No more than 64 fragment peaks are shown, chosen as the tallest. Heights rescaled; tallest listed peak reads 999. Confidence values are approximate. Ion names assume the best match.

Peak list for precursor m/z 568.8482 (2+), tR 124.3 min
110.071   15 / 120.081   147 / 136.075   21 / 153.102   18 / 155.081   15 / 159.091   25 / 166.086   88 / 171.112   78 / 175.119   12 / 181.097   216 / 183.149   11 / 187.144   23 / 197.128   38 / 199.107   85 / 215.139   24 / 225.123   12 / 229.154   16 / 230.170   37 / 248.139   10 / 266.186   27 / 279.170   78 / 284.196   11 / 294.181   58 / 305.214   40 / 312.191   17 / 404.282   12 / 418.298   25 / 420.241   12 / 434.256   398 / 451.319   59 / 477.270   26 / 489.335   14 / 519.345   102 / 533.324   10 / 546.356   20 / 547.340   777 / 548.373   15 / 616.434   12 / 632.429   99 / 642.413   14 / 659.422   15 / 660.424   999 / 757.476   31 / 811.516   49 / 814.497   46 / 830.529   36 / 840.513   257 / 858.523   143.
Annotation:
y1 +F	166.086
y2 +L	279.170
y4 +PT	477.270
b1 +[TMTpro]-E	434.256
b2 +I	547.340
b3 +L	660.424
b4 +P	757.476
b5 +T	858.523
b3-H2O	642.413
b5-H2O	840.513
a2	519.345
a3	632.429
a5	830.529
internal PT-CO	171.112
internal PT-H2O	181.097
internal TL-CO	187.144
internal TL-H2O	197.128
internal PT	199.107
internal TL	215.139
internal LPT-H2O	294.181
internal LPT	312.191
imm(F)	120.081
whole tag	305.214
Call: [TMTpro]-EILPTLF
Chance of being right: 0.98
Mods: a TMTpro tag on the N-terminus | Calculated monoisotopic mass: 1135.6814 Da | Precursor mass error: +0.4 ppm | Intensity explained: 88% | Source protein: Stalled ribosome sensor GCN1 (Gcn1, E9PVA8) | Residues: 1921-1927 | Protein's organism: Mus musculus | Neutral mass: 1135.682 Da | Cleavage: one end was not made by the enzyme | Stretches of unproven order: none

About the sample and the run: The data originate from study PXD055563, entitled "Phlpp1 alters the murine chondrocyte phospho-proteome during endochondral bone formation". The sample was sourced from Mus musculus. Sample details: material: chondrocytes; extract: total protein (unenriched); fraction: 10. Digest: trypsin. The instrument used was Orbitrap Fusion Lumos.